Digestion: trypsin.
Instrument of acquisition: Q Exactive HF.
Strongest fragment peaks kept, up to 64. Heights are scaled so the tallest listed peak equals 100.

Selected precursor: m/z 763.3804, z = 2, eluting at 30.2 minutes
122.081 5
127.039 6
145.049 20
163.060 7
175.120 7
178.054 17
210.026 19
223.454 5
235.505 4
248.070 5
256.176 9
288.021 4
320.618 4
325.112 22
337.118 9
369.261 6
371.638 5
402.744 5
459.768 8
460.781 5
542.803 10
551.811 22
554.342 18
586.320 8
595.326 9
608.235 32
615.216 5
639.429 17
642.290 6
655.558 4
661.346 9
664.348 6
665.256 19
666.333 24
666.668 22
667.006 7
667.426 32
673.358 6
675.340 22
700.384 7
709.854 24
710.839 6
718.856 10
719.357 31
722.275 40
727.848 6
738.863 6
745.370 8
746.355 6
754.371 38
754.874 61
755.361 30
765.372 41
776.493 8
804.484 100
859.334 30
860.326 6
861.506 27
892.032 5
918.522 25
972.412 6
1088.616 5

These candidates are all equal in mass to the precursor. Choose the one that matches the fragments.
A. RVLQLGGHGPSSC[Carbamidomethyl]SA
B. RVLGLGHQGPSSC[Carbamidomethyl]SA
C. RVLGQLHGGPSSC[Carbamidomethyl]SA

Answer: C
b and y ions with a match: 14 for A, 12 for B and 19 for C.

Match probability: 99%
Peak identities: int. SC[Carbamidomethyl] (248.07) | b2 (256.18) | y3 (337.12) | b3 (369.26) | b7^2+ (402.74) | b9^2+ (459.77) | b11-H2O^2+ (542.80) | b11^2+ (551.81) | b5 (554.34) | b12-H2O^2+ (586.32) | b12^2+ (595.33) | y6 (608.24) | a6 (639.43) | y7 (665.26) | b13-H2O^2+ (666.33) | b6 (667.43) | b13^2+ (675.34) | b14-H2O^2+ (709.85) | b14^2+ (718.86) | y8 (722.28) | p-H2O^2+ (754.37) | p-NH3^2+ (754.87) | a7 (776.49) | b7 (804.48) | y9 (859.33) | b8 (861.51) | b9 (918.52) | y10 (972.41)